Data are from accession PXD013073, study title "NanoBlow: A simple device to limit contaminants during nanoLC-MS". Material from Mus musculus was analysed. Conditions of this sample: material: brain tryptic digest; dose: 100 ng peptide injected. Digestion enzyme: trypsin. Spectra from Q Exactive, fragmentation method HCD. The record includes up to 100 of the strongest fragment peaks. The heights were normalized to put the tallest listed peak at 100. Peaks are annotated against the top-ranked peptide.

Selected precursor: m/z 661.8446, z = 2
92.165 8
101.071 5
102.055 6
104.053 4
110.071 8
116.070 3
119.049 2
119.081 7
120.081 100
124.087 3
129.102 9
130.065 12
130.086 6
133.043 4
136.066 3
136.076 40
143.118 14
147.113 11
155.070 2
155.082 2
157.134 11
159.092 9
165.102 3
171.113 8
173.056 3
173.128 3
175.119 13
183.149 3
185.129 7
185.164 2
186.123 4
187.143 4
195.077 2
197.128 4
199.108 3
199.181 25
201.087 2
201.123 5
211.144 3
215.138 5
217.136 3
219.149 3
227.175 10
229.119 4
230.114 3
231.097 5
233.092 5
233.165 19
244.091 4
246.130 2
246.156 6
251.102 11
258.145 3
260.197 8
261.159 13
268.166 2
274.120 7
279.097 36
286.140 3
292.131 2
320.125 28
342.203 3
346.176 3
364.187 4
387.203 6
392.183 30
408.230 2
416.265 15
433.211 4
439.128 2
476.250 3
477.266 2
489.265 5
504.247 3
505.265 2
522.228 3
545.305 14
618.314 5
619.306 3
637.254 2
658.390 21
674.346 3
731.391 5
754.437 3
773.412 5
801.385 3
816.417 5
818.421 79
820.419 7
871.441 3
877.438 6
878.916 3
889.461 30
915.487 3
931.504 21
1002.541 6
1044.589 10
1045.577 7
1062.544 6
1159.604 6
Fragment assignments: 175.119 y1+ +R, 246.156 y2+ +A, 416.265 y4+ +GL, 545.305 y5+ +E, 658.390 y6+ +L, 818.421 y7+ +C[Carbamidomethyl], 931.504 y8+ +L, 1044.589 y9+ +L, 279.097 b2+ +YD, 392.183 b3+ +L, 505.265 b4+ +L, 251.102 a2+, 364.187 a3+, 342.203 int DLL, 102.055 immonium E, 133.043 immonium C(cam), 136.076 immonium Y
Interpretation: YDLLC[Carbamidomethyl]LEGLAR (confidence 99%)
Modified residues: carbamidomethylation on C5
Calculated monoisotopic mass: 1321.6700 Da
Error: +3.5 ppm
Bond coverage: 8 of 10
Species: Mus musculus
Order not shown by the fragments: Y1-D2, G8-L9